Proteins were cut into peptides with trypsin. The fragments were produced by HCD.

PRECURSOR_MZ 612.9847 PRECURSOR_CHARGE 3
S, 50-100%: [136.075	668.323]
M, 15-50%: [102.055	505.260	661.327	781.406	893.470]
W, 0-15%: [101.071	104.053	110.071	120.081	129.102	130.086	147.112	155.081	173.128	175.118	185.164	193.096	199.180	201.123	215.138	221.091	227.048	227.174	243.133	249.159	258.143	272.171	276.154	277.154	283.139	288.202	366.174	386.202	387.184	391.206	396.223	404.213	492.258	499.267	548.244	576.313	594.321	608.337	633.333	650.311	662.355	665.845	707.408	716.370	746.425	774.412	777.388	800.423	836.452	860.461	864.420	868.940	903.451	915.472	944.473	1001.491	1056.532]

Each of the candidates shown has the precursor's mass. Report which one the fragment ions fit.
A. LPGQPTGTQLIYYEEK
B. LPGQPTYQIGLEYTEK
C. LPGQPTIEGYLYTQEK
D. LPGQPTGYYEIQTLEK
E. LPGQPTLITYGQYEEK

C - LPGQPTIEGYLYTQEK.

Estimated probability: 0.99
Peak labels:
ion	m/z
y1	147.112
y2	276.154
y3	404.213
y4	505.260
y5	668.323
y6	781.406
y6^2+	391.206
y7	944.473
y8	1001.491
b4	396.223
b6	594.321
b7	707.408
b8	836.452
b9	893.470
b10	1056.532
y1-H2O	129.102
y1-NH3	130.086
y2-H2O	258.143
y3-H2O	386.202
y3-NH3	387.184
y5-H2O	650.311
b6-H2O	576.313
int PG	155.081
int GY-CO	193.096
int TI	215.138
int GY	221.091
int IE	243.133
int YL-CO	249.159
int YL	277.154
int PGQ	283.139
imm. Q	101.071
imm. E	102.055
imm. Y	136.075